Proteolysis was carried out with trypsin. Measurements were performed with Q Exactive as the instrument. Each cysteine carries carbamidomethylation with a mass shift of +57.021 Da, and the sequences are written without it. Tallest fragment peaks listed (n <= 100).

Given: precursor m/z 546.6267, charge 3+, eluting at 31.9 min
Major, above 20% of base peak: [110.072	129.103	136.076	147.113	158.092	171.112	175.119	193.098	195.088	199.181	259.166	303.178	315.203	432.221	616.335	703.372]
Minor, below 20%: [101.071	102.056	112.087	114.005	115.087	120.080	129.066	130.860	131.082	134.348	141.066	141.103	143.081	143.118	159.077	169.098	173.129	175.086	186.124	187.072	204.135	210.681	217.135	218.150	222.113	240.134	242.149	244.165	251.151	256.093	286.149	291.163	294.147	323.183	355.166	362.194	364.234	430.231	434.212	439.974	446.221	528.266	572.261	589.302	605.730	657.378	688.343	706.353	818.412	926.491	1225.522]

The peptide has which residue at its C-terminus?
That is arginine (R).

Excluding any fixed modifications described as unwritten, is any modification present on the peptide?
No, there is none to report.

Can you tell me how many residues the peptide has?
It has 16 residues.

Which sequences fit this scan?
LIHGKEAADSALEGAR
P(correct): 99%
Close rivals: n/a

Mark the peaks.
y1+ (175.119) | y3+ (303.178) | y4+ (432.221) | y6+ (616.335) | y7+ (703.372) | y8+ (818.412) | y14++ (706.353) | b3+ (364.234) | y1-NH3+ (158.092) | y3-NH3+ (286.149) | b14-NH3++ (688.343) | a2+ (199.181) | int HGK (323.183) | immonium E (102.056) | immonium H (110.072) | immonium R-NH3 (112.087)

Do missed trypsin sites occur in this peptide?
1 skipped, after K5.

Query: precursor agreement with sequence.
The error is +3.0 ppm relative to the theoretical m/z of 546.6250.

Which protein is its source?
Tyrosine--tRNA ligase (tyrS, A0A0B7H1I0, Treponema phagedenis), residues 298 to 313.